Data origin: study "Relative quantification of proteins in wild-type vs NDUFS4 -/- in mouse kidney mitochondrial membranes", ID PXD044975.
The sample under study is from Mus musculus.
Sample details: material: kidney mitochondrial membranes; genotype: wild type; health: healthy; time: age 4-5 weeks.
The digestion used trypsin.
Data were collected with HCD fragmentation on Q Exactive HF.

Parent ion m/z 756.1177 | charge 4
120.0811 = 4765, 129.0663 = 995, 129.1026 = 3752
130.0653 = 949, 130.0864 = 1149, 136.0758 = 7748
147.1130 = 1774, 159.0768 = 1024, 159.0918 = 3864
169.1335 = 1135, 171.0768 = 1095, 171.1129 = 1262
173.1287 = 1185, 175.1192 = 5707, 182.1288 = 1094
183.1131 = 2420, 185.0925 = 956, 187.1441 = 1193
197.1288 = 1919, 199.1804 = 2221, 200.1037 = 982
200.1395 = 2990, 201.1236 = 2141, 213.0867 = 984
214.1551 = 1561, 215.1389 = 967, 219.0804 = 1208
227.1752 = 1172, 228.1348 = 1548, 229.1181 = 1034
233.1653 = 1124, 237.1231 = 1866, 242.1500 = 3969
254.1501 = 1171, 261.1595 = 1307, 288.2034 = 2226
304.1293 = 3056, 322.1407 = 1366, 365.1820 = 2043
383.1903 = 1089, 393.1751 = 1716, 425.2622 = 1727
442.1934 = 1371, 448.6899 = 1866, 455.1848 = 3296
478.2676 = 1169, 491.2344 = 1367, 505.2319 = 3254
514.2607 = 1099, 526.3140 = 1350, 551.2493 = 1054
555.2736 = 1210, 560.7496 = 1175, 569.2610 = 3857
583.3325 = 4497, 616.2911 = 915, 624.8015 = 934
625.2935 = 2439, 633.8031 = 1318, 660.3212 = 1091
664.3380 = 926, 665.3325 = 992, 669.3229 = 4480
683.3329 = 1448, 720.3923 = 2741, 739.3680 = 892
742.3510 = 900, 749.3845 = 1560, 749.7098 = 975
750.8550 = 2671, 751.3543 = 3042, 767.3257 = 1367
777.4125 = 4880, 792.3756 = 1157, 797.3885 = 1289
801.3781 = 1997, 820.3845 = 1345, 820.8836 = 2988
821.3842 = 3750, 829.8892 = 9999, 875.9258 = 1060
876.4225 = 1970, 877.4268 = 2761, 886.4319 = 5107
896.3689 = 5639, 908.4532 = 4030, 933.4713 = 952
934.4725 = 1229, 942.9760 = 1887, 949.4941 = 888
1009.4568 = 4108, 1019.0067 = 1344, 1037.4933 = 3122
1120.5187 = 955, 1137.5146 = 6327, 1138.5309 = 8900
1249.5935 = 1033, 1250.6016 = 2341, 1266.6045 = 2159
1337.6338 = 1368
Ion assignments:
mz,ion
175.1192,y1 +R
288.2034,y2 +L
425.2622,y3 +H
526.3140,y4 +T
583.3325,y5 +G
720.3923,y6 +H
777.4125,y7 +G
908.4532,y8 +M
1037.4933,y9 +E
1266.6045,y11 +QT
633.8031,y11 2+
1337.6338,y12 +A
669.3229,y12 2+
750.8550,y13 2+ +Y
801.3781,y14 2+ +T
829.8892,y15 2+ +G
886.4319,y16 2+ +I
942.9760,y17 2+ +I
455.1848,b3 +WMH
767.3257,b6 +PSQ
896.3689,b7 +E
448.6899,b7 2+
1009.4568,b8 +L
505.2319,b8 2+
1137.5146,b9 +Q
569.2610,b9 2+
1250.6016,b10 +I
624.8015,y11-H2O 2+
625.2935,y11-NH3 2+
660.3212,y12-H2O 2+
792.3756,y14-H2O 2+
820.8836,y15-H2O 2+
821.3842,y15-NH3 2+
877.4268,y16-H2O 2+
560.7496,b9-NH3 2+
159.0768,internal-GT
171.1129,internal-IG
185.0925,internal-PS
199.1804,internal-II-CO
200.1037,internal-AQ
214.1551,internal-LQ-CO
227.1752,internal-II
242.1500,internal-LQ
304.1293,internal-GTY-H2O
322.1407,internal-GTY
393.1751,internal-GTYA
442.1934,internal-PSQE
555.2736,internal-PSQEL
683.3329,internal-PSQELQ
136.0758,Imm-Y
159.0918,Imm-W
751.3543,y13 2+ isotope
Rank 1: WMHPSQELQIIGTYAQTEMGHGTHLR
Reliability: confident
Runners-up: none in contention
Elemental formula: C132H201N39O39S2
Error: +1.0 ppm
Explained intensity: 66%
Bond coverage: 20 of 25
Protein match: Peroxisomal acyl-coenzyme A oxidase 1 (Acox1, Q9R0H0)
Protein positions: 123-148
Protein's organism: Mus musculus
Neutral mass: 3020.442 Da